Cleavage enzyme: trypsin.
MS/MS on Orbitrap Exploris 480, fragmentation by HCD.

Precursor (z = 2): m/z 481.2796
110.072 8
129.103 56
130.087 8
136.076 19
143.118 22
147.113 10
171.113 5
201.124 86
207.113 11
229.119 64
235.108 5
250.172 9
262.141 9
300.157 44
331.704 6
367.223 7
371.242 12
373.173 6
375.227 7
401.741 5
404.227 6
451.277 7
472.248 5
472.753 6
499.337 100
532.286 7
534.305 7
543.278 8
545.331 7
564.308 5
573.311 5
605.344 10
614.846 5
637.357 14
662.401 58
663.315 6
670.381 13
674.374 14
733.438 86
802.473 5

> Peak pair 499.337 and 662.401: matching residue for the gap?
Gap of 163.064 observed, consistent with residue mass 163.063 for tyrosine (Y).

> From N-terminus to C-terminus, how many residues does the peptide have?
Length: 8 residues.

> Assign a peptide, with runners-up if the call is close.
  DLAYPVRK	99%

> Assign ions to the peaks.
129.103 = y1-H2O, 130.087 = y1-NH3, 136.076 = imm. Y, 147.113 = y1, 201.124 = a2, 207.113 = AY-CO internal, 229.119 = b2, 235.108 = AY internal, 250.172 = y4++, 300.157 = b3, 331.704 = y5++, 367.223 = y6++, 499.337 = y4, 662.401 = y5, 733.438 = y6
Likely also present: AVKEDVKEAVLDK (3+), giving 171.113 = b2, 262.141 = y2, 375.227 = y3, 543.278 = b5, 545.331 = y5, 674.374 = y6, 802.473 = y7